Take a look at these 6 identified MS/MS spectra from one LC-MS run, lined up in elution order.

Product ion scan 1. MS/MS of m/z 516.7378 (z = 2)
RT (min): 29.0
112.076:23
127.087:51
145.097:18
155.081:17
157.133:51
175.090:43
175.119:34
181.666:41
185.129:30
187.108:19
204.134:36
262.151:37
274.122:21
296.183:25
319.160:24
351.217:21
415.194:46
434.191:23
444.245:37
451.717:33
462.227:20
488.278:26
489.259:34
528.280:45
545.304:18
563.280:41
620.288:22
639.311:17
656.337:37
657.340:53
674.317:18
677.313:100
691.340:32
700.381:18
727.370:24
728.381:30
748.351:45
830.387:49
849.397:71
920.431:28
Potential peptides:
1) AMAAEDPEAK (confidence 90%)
Matched intensity: 11% | Protein match: Methionine synthase (metH, O33259) | Position in protein: 1114-1123 | Neutral mass: 1031.461 Da
Interpreted peaks:
112.076:23 unknown
127.087:51 unknown
145.097:18 unknown
155.081:17 unknown
157.133:51 unknown
175.090:43 a2
175.119:34 unknown
181.666:41 unknown
185.129:30 unknown
187.108:19 unknown
204.134:36 unknown
262.151:37 unknown
274.122:21 b3
296.183:25 unknown
319.160:24 unknown
351.217:21 unknown
415.194:46 unknown
434.191:23 unknown
444.245:37 y4
451.717:33 unknown
462.227:20 unknown
488.278:26 unknown
489.259:34 unknown
528.280:45 unknown
545.304:18 unknown
563.280:41 unknown
620.288:22 unknown
639.311:17 unknown
656.337:37 unknown
657.340:53 unknown
674.317:18 unknown
677.313:100 unknown
691.340:32 unknown
700.381:18 unknown
727.370:24 unknown
728.381:30 unknown
748.351:45 unknown
830.387:49 y8
849.397:71 unknown
920.431:28 unknown
Probably co-isolated: REELQAQQTAESR [z=3] - y1 (175.119), y2 (262.151), b3 (415.194), b4 (528.280), y5 (563.280), b5 (656.337), y6 (691.340), b6 (727.370)

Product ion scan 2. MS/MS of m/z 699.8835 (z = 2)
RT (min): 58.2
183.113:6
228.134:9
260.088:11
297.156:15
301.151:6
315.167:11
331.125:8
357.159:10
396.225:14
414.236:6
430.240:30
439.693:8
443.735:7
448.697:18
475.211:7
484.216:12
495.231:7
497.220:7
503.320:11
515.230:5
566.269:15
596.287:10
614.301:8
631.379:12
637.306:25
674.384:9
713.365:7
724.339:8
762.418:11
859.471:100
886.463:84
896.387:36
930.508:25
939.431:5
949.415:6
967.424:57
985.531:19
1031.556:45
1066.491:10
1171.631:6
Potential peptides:
1) LNSVVPDGAGTVAAK (confidence 90%)
Matched intensity: 26% | Protein match: Probable cystathionine beta-synthase Rv1077 (cbs, P9WP51) | Position in protein: 19-33 | Neutral mass: 1397.752 Da
Interpreted peaks:
183.113:6 unknown
228.134:9 b2
260.088:11 unknown
297.156:15 b3-H2O
301.151:6 int NSV
315.167:11 b3
331.125:8 unknown
357.159:10 unknown
396.225:14 b4-H2O
414.236:6 b4
430.240:30 unknown
439.693:8 unknown
443.735:7 y10^2+
448.697:18 unknown
475.211:7 unknown
484.216:12 unknown
495.231:7 unknown
497.220:7 unknown
503.320:11 unknown
515.230:5 unknown
566.269:15 unknown
596.287:10 unknown
614.301:8 unknown
631.379:12 unknown
637.306:25 unknown
674.384:9 y8
713.365:7 unknown
724.339:8 unknown
762.418:11 unknown
859.471:100 unknown
886.463:84 y10
896.387:36 unknown
930.508:25 unknown
939.431:5 unknown
949.415:6 unknown
967.424:57 unknown
985.531:19 y11
1031.556:45 unknown
1066.491:10 unknown
1171.631:6 y13
Probably co-isolated: GAHTGAAASGDAVTAPMQGTVVK [z=3] - b6 (495.231), y5 (503.320), b7 (566.269), y6 (631.379), b8 (637.306), b9 (724.339), y7 (762.418), y8 (859.471), b11 (896.387), y9 (930.508), b12 (967.424), y10 (1031.556), b13 (1066.491)

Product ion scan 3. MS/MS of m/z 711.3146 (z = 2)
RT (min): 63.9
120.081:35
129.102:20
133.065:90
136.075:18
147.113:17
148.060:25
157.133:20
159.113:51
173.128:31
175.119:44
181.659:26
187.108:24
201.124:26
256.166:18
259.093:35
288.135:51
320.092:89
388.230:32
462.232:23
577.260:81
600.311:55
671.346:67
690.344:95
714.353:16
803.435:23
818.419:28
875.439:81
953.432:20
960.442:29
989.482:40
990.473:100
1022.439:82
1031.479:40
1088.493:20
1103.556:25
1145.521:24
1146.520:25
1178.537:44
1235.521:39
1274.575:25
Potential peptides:
1) SVDELREMAGGEE (confidence 99%)
Matched intensity: 21% | Protein match: Antitoxin RelJ (relJ, P9WF25) | Position in protein: 79-91 | Neutral mass: 1420.615 Da
Interpreted peaks:
120.081:35 unknown
129.102:20 unknown
133.065:90 unknown
136.075:18 unknown
147.113:17 unknown
148.060:25 y1
157.133:20 unknown
159.113:51 a2
173.128:31 unknown
175.119:44 unknown
181.659:26 unknown
187.108:24 b2
201.124:26 unknown
256.166:18 unknown
259.093:35 y2-H2O
288.135:51 unknown
320.092:89 unknown
388.230:32 unknown
462.232:23 unknown
577.260:81 unknown
600.311:55 unknown
671.346:67 unknown
690.344:95 unknown
714.353:16 unknown
803.435:23 unknown
818.419:28 unknown
875.439:81 unknown
953.432:20 unknown
960.442:29 b8
989.482:40 unknown
990.473:100 unknown
1022.439:82 unknown
1031.479:40 b9
1088.493:20 b10
1103.556:25 unknown
1145.521:24 b11
1146.520:25 b11 13C
1178.537:44 unknown
1235.521:39 y11
1274.575:25 b12

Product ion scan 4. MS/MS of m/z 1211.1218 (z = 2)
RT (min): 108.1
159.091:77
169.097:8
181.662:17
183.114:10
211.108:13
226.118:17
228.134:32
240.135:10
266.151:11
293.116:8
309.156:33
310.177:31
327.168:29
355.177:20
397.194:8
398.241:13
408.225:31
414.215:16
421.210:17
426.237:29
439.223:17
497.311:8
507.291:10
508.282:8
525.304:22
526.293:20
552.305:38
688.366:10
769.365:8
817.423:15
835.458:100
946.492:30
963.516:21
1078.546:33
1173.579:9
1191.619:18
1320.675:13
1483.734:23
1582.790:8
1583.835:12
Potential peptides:
1) LNWPAGTVVYEIDQPSVLEYK (confidence 99%)
Matched intensity: 72% | Protein match: Putative S-adenosyl-L-methionine-dependent methyltransferase Rv0145 (Rv0145, P9WFJ1) | Position in protein: 123-143 | Neutral mass: 2420.229 Da
Interpreted peaks:
159.091:77 Imm-W
169.097:8 int PA
181.662:17 unknown
183.114:10 unknown
211.108:13 b2-NH3
226.118:17 int QP
228.134:32 b2
240.135:10 unknown
266.151:11 unknown
293.116:8 int YE
309.156:33 unknown
310.177:31 y2
327.168:29 int PAGT
355.177:20 int WPA
397.194:8 unknown
398.241:13 unknown
408.225:31 unknown
414.215:16 b3
421.210:17 y3-H2O
426.237:29 int PAGTV
439.223:17 y3
497.311:8 unknown
507.291:10 unknown
508.282:8 unknown
525.304:22 int PAGTVV
526.293:20 unknown
552.305:38 y4
688.366:10 unknown
769.365:8 unknown
817.423:15 unknown
835.458:100 y7
946.492:30 y8-NH3
963.516:21 y8
1078.546:33 y9
1173.579:9 unknown
1191.619:18 y10
1320.675:13 y11
1483.734:23 y12
1582.790:8 y13
1583.835:12 unknown

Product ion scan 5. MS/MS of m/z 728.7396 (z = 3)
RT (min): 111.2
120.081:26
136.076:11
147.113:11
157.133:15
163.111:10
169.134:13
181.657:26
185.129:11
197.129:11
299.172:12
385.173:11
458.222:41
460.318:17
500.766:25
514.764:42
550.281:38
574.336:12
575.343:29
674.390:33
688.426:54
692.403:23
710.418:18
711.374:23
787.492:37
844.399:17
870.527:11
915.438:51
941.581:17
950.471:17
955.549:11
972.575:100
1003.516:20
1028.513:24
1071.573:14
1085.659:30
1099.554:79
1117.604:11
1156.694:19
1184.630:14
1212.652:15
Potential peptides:
1) FEQRPGEALALGQVLDTLVK (confidence 99%)
Matched intensity: 68% | Protein match: Conserved protein (Rv1232c, O86315) | Position in protein: 84-103 | Neutral mass: 2183.197 Da
Interpreted peaks:
120.081:26 Imm-F
136.076:11 unknown
147.113:11 y1
157.133:15 int AL-CO
163.111:10 unknown
169.134:13 unknown
181.657:26 unknown
185.129:11 int AL
197.129:11 unknown
299.172:12 int LGQ
385.173:11 unknown
458.222:41 b8^2+
460.318:17 y4
500.766:25 unknown
514.764:42 b9^2+
550.281:38 b10^2+
574.336:12 unknown
575.343:29 y5
674.390:33 unknown
688.426:54 y6
692.403:23 unknown
710.418:18 unknown
711.374:23 unknown
787.492:37 y7
844.399:17 b7
870.527:11 unknown
915.438:51 b8
941.581:17 unknown
950.471:17 unknown
955.549:11 y9-NH3
972.575:100 y9
1003.516:20 unknown
1028.513:24 b9
1071.573:14 unknown
1085.659:30 y10
1099.554:79 b10
1117.604:11 unknown
1156.694:19 y11
1184.630:14 unknown
1212.652:15 b11

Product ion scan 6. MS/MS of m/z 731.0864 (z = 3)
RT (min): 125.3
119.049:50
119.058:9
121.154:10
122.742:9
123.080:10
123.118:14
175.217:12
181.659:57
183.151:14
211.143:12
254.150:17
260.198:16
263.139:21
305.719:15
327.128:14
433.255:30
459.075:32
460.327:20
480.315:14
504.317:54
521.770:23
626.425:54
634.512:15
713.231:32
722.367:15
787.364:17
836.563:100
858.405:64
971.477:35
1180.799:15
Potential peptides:
1) VPC[+57.0215]TTLDALAAELPLPVGLLK (confidence 90%)
Matched intensity: 38% | Protein match: Conserved protein (Rv2955c, P95137) | Position in protein: 218-238 | Neutral mass: 2190.237 Da
Interpreted peaks:
119.049:50 unknown
119.058:9 unknown
121.154:10 unknown
122.742:9 unknown
123.080:10 unknown
123.118:14 unknown
175.217:12 unknown
181.659:57 unknown
183.151:14 unknown
211.143:12 unknown
254.150:17 int PVG
260.198:16 y2
263.139:21 unknown
305.719:15 unknown
327.128:14 unknown
433.255:30 unknown
459.075:32 unknown
460.327:20 unknown
480.315:14 unknown
504.317:54 unknown
521.770:23 unknown
626.425:54 y6
634.512:15 unknown
713.231:32 unknown
722.367:15 unknown
787.364:17 b7
836.563:100 y8
858.405:64 b8
971.477:35 b9
1180.799:15 unknown

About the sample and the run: The sample under study is from Mycobacterium tuberculosis H37Rv. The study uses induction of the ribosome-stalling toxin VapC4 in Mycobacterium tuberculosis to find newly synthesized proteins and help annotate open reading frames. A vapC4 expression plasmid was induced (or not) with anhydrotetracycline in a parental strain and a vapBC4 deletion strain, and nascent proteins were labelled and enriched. The digest was prepared with trypsin. The experiment used Orbitrap Eclipse as its mass spectrometer.